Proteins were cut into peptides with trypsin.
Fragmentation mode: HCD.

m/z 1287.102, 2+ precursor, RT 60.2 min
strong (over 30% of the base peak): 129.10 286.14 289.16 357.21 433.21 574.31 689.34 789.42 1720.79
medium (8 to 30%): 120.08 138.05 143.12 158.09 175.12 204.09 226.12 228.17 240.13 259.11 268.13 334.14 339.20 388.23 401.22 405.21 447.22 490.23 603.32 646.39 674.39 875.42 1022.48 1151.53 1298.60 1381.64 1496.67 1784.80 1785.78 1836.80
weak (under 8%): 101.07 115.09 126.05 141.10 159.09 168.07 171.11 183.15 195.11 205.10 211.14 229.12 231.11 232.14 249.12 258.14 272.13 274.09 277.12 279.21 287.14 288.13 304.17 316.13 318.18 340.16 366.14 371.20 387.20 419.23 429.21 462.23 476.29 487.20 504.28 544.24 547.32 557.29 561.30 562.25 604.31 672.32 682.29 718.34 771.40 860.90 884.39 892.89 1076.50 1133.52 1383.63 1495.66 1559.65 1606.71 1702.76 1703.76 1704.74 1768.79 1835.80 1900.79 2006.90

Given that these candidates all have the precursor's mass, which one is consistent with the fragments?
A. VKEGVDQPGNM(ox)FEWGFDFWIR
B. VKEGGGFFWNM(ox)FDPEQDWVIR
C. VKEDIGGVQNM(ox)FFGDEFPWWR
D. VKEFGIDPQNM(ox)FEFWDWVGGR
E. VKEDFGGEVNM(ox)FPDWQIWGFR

D
Matched b and y ions per candidate: 5 for A, 3 for B, 3 for C, 18 for D and 4 for E.

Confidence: near certain
Marked peaks: 574.31 y5, 1720.79 y14-CH4SO, 289.16 y3, 789.42 b7, 433.21 internal-FGID, 286.14 internal-GID, 357.21 b3, 689.34 y6, 228.17 b2, 1022.48 y8, 388.23 y4, 875.42 y7, 674.39 b6, 1151.53 y9, 259.11 internal-EF-H2O, 240.13 internal-KE-H2O, 334.14 internal-EFG, 226.12 internal-PQ, 339.20 b3-H2O, 646.39 a6, 1784.80 y14, 1298.60 y10, 120.08 immonium F, 175.12 y1, 143.12 internal-GI-CO, 447.22 internal-EFGI, 158.09 y1-NH3, 405.21 internal-KEF, 504.28 b4, 340.16 internal-PQN, 561.30 b5, 272.13 y3-NH3, 205.10 internal-FG, 232.14 y2, 277.12 internal-EF, 249.12 internal-EF-CO, 771.40 b7-H2O, 462.23 internal-KEFG, 557.29 y5-NH3, 387.20 internal-KEF-H2O, 476.29 a4, 892.89 y14 2+, 672.32 y6-NH3, 258.14 internal-KE, 316.13 internal-EFG-H2O, 159.09 immonium W, 101.07 immonium Q, 860.90 y14-CH4SO 2+, 171.11 internal-GI, 487.20 internal-PQNM(ox), 211.14 b2-NH3, 1133.52 y9-H2O, 371.20 y4-NH3, 884.39 y14-NH3 2+, 318.18 internal-FGI, 229.12 internal-ID